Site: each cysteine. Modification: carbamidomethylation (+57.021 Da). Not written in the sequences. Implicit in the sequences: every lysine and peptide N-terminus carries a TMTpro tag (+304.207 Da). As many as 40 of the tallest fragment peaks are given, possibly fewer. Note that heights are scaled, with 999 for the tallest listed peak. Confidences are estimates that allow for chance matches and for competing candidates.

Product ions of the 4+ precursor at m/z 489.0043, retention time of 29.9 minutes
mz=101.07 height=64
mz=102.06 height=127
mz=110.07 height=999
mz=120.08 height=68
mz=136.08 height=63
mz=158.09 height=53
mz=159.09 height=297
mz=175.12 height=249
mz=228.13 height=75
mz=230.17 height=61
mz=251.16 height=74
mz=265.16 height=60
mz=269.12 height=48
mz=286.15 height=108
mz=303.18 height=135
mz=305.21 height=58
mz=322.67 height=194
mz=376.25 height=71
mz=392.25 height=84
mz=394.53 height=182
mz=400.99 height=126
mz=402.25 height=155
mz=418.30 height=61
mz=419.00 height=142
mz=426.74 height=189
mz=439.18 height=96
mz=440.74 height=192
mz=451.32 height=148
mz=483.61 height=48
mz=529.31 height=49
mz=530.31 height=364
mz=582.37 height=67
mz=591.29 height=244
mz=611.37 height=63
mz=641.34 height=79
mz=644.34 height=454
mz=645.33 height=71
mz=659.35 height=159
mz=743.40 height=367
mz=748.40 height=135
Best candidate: SHDVHWDIEGAVQR
Reliability: 99%
Chemical formula: C79[13C]7H130N24[15N]2O26 | Theoretical neutral mass: 1951.9825 Da | Explained intensity: 77% | Bond coverage: 11 of 13 | Observed mass: 1951.988 Da
Fragment annotation: Imm-Q = 101.07 | Imm-E = 102.06 | Imm-H = 110.07 | y1-NH3 = 158.09 | Imm-W = 159.09 | y1 = 175.12 | VQ internal = 228.13 | b2++ = 265.16 | y2-NH3 = 286.15 | y2 = 303.18 | whole tag = 305.21 | b3++ = 322.67 | b1 = 392.25 | b7+++ = 394.53 | y3 = 402.25 | HWD internal = 439.18 | b5++ = 440.74 | b2 = 529.31 | y5 = 530.31 | b7++ = 591.29 | y6-H2O = 641.34 | b3 = 644.34 | y6 = 659.35 | b4 = 743.40

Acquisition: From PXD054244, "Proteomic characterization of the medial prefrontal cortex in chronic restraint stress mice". In terms of species, the sample is from Mus musculus. The sample: material: medial prefrontal cortex. Protease for the digest: trypsin. Measurements were performed with Orbitrap Fusion Lumos as the instrument.